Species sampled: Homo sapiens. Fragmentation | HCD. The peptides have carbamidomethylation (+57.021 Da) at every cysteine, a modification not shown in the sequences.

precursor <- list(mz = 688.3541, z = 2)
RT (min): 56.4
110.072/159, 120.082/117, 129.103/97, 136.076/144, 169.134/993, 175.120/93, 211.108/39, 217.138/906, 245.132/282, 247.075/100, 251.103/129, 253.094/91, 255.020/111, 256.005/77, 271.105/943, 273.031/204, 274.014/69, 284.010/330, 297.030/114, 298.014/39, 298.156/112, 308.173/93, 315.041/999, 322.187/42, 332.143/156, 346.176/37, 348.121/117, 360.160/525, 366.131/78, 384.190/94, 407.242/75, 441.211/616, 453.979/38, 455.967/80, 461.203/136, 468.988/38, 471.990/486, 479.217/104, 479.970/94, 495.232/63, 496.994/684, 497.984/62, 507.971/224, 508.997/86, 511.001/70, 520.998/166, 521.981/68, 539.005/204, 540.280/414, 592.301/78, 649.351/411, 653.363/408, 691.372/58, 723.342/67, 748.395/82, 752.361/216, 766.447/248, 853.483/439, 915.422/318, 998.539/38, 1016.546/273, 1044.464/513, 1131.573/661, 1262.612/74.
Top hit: IMDYSLLVGIHD
Confidence in the match: 0.50
Next best: LMDYSLLVGIHD (0.50)
I/L variants: identical fragment masses.
Neutral mass: 1374.694 Da
Peak assignments (best match):
271.105 → y2
384.190 → y3
441.211 → y4
540.280 → y5
653.363 → y6
766.447 → y7
853.483 → y8
1016.546 → y9
1131.573 → y10
1262.612 → y11
245.132 → b2
360.160 → b3
723.342 → b6
253.094 → y2-H2O
998.539 → y9-H2O
217.138 → a2
247.075 → int MD
251.103 → int YS
308.173 → int GIH
348.121 → int DYS-H2O
366.131 → int DYS
407.242 → int VGIH
479.217 → int DYSL
110.072 → imm(H)
136.076 → imm(Y)